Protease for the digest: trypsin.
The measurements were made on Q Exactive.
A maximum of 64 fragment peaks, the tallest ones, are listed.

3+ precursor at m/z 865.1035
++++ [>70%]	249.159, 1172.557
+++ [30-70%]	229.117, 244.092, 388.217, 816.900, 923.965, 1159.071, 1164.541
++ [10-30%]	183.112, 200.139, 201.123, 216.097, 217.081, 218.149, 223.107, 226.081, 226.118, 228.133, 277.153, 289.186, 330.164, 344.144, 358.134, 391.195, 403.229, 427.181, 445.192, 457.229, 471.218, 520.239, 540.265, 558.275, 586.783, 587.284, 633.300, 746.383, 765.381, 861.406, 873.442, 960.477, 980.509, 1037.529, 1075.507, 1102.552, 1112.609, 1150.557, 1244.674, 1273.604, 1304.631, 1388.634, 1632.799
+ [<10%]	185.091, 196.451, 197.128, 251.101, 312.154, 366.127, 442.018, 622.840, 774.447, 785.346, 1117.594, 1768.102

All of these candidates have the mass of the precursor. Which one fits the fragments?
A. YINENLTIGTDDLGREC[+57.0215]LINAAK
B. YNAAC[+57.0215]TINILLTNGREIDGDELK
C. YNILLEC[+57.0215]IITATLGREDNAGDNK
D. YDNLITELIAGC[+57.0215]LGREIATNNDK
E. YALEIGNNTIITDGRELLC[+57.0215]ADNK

Choose A, YINENLTIGTDDLGREC[+57.0215]LINAAK. Matched b and y ions stand at 15 for A, 0 for B, 1 for C, 0 for D and 0 for E.

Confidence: 0.99
Interpreted peaks:
200.139 y2-H2O
201.123 y2-NH3
218.149 y2
249.159 a2
277.153 b2
289.186 y3
344.144 internal-DDL
358.134 internal-NEN
391.195 b3
403.229 y4
445.192 internal-TDDL
471.218 internal-INEN
520.239 b4
622.840 y11++
816.900 y15++
873.442 y16++
923.965 y17++
980.509 y18++
1037.529 y19++
1150.557 y21-NH3++
1159.071 y21++
1244.674 y11
1632.799 y15